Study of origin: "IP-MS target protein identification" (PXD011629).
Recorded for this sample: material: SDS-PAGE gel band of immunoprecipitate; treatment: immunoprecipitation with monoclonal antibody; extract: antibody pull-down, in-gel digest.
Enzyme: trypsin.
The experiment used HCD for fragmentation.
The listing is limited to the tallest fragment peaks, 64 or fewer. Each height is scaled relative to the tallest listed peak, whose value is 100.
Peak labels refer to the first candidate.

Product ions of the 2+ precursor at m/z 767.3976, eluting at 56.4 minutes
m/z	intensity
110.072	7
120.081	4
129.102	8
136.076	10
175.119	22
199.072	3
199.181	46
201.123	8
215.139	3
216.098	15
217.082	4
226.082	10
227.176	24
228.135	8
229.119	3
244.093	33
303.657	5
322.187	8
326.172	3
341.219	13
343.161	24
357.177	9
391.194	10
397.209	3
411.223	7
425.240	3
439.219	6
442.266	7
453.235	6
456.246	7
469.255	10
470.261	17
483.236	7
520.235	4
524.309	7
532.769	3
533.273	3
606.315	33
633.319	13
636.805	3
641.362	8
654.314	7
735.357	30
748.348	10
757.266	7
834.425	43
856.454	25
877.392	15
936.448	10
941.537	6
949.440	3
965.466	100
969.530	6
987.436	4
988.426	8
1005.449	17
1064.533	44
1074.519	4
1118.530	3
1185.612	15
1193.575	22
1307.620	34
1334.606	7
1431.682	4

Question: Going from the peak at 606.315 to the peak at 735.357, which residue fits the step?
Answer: A difference of 129.042 is observed; it matches glutamate (E), residue mass 129.043.

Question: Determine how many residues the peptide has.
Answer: Peptide length = 12 residues.

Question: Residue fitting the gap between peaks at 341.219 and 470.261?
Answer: Gap: 129.042 | Match: glutamate (E) | Residue mass: 129.043

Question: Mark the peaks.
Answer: y(1) 175.119, y(2) 322.187, y(3) 469.255, y(4) 606.315, y(5) 735.357, y(6) 834.425, y(7) 965.466, y(7)++ 483.236, y(8) 1064.533, y(8)++ 532.769, y(9) 1193.575, y(10) 1307.620, y(10)++ 654.314, b(2) 227.176, b(3) 341.219, b(4) 470.261, b(9)++ 533.273, b(4)-NH3 453.235, a(2) 199.181, a(4) 442.266, int(EV-CO) 201.123, int(NE-CO) 216.098, int(NE-H2O) 226.082, int(LN) 228.135, int(EV) 229.119, int(NE) 244.093, int(NEV) 343.161, int(LNE) 357.177, int(LNEV) 456.246, imm(H) 110.072, imm(F) 120.081

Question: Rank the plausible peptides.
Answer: LLNEVMVEHFFR [almost certain]
Probable co-eluting peptide: IRELESQISELQEDLESER (3+, m/z 768.38): y(3) 391.194, y(4) 520.235, y(5) 633.319, b(5) 641.362, y(6) 748.348, b(7) 856.454, y(7) 877.392, b(8) 969.530, y(8) 1005.449, y(9) 1118.530, b(10) 1185.612, y(11) 1334.606